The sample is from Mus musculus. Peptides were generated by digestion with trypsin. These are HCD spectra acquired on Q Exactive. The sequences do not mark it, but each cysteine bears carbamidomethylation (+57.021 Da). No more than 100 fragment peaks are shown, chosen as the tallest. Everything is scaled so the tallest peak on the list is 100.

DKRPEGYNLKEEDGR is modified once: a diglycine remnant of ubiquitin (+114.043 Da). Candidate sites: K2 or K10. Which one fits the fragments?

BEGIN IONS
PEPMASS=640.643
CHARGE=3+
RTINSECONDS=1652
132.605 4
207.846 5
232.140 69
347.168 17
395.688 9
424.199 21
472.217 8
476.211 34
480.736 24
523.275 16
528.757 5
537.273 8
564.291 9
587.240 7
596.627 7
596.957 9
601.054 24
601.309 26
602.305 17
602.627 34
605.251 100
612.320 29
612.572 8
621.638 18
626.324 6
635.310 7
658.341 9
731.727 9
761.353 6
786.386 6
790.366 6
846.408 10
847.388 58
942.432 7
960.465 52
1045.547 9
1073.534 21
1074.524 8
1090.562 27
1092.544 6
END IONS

A modification at K10 accounts for y6^2 at 424.199, y6 at 847.388 and b9 at 1073.534, whereas one at K2 does not. The site is K10, and the peptide is written DKRPEGYNLK(gg)EEDGR.

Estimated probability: 99%
Peaks accounted for: 232.140 is y2 +GR, 347.168 is y3 +D, 476.211 is y4 +E, 605.251 is y5 +E, 847.388 is y6 +K(gg), 424.199 is y6^2, 1074.524 is y8 +NL, 602.305 is y14^3, 626.324 is b5, 846.408 is b7 +GY, 960.465 is b8 +N, 480.736 is b8^2, 1073.534 is b9 +L, 537.273 is b9^2, 658.341 is b10^2 +K(gg), 587.240 is y5-H2O, 942.432 is b8-H2O, 472.217 is b8-NH3^2, 528.757 is b9-NH3^2, 1045.547 is a9